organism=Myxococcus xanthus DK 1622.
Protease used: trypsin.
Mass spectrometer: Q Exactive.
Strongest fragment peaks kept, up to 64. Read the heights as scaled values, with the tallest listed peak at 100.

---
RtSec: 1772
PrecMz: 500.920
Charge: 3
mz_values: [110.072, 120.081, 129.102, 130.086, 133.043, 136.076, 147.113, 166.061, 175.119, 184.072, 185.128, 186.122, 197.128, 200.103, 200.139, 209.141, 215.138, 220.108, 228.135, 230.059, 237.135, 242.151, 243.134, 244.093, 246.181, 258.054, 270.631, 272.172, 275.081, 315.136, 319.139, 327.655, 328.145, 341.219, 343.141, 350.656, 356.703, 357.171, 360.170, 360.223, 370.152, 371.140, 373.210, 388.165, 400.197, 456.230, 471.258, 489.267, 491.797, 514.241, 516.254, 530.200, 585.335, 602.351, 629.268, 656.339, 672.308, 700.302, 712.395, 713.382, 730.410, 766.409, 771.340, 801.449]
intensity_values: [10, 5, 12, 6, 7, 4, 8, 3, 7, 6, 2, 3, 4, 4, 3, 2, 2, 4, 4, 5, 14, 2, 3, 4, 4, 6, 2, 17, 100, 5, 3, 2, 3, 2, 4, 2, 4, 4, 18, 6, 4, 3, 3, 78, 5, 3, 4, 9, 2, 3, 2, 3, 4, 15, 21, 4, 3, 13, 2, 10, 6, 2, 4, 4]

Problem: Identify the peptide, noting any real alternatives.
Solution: VHYNDAAQLENVK
Match confidence: 99%

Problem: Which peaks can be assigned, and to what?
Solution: 110.07: imm. H; 129.10: y(1)-H2O; 130.09: y(1)-NH3; 136.08: imm. Y; 147.11: y(1); 209.14: a(2); 237.14: b(2); 246.18: y(2); 315.14: b(5) 2+; 350.66: b(6) 2+; 356.70: y(6)-H2O 2+; 360.22: y(3); 400.20: b(3); 471.26: y(4)-H2O; 489.27: y(4); 514.24: b(4); 530.20: int HYND; 602.35: y(5); 629.27: b(5); 672.31: a(6); 700.30: b(6); 712.40: y(6)-H2O; 713.38: y(6)-NH3; 730.41: y(6); 771.34: b(7); 801.45: y(7)

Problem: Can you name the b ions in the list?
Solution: b2, b3, b4, b5, b6 and b7.

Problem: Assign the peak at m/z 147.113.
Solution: The ion at m/z 147.113 is y(1), corresponding to the last residue (K), charge 1+.

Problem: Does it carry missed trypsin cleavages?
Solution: Zero missed sites.